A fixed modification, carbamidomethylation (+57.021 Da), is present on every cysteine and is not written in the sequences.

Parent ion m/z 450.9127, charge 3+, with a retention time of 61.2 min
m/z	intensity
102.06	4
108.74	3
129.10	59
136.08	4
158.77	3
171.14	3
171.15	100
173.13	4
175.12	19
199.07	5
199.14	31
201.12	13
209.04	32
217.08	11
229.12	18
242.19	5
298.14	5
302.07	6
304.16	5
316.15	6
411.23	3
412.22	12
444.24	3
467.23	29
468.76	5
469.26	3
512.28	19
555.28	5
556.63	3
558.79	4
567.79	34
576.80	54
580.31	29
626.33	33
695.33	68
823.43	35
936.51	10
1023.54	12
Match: VVESLKDIYER (high)
Modifications: none; Formula: C60H99N15O20; Calculated monoisotopic mass: 1349.7191 Da; Explained intensity: 82%; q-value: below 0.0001; From protein: DNA-directed RNA polymerase subunit beta (rpoB, A0A3Q8CXX9); Taxon: Liquorilactobacillus hordei
Peak annotations: 102.06 = E immonium, 136.08 = Y immonium, 171.15 = a2, 173.13 = internal SL-CO, 175.12 = y1, 199.07 = internal ES-H2O, 199.14 = b2, 201.12 = internal SL, 217.08 = internal ES, 229.12 = internal VE, 242.19 = internal LK, 298.14 = internal VES-H2O, 304.16 = y2, 316.15 = internal VES, 412.22 = y6^2, 467.23 = y3, 468.76 = y7^2, 512.28 = y8^2, 567.79 = y9-H2O^2, 576.80 = y9^2, 580.31 = y4, 626.33 = y10^2, 695.33 = y5, 823.43 = y6, 936.51 = y7, 1023.54 = y8

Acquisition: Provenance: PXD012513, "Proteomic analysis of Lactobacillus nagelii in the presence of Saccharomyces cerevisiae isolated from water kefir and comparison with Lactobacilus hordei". Conditions of this sample: organism: Liquorilactobacillus hordei; strain: TMW 1.1822; material: whole culture cells; treatment: none (single culture); time: 10 hour; medium: water kefir medium. enzyme=trypsin. How were the spectra acquired? On Q Exactive HF, using HCD.